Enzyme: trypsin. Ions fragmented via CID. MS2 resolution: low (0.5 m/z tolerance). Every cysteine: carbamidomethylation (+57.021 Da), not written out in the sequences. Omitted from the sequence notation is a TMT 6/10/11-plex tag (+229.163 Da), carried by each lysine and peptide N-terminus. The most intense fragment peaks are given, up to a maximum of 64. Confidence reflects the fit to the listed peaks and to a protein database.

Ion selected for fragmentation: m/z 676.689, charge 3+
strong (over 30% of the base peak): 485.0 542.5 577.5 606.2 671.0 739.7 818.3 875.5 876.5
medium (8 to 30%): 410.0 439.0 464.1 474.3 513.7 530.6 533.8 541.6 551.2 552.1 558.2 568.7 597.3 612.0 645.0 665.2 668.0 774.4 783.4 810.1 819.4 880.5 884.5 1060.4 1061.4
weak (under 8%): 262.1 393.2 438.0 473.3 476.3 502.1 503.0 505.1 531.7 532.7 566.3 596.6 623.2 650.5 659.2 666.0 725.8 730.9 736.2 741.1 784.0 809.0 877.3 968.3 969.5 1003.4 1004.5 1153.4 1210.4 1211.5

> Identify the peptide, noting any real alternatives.
AVGTPGANAGGAGPGISAMSR (99%)

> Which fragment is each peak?
262.1 (y2) | 393.2 (y3) | 464.1 (y4) | 485.0 (b9++) | 502.1 (y11++) | 513.7 (b10++) | 530.6 (y12++) | 532.7 (b11-H2O++) | 541.6 (b11++) | 551.2 (y5) | 552.1 (y5 iso1) | 558.2 (b4) | 566.3 (y13++) | 568.7 (b12-H2O++ or b12-NH3++) | 577.5 (b12++) | 606.2 (b13++) | 623.2 (y14++) | 736.2 (y17++) | 739.7 (b16++) | 783.4 (b7) | 818.3 (y8) | 819.4 (y8 iso1) | 880.5 (b8-NH3) | 1003.4 (y11) | 1004.5 (y11 iso1) | 1060.4 (y12) | 1153.4 (b12) | 1210.4 (b13) | 1211.5 (b13 iso1)

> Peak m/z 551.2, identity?
The ion at m/z 551.2 is y5, corresponding to the last 5 residues (SAMSR), charge 1+.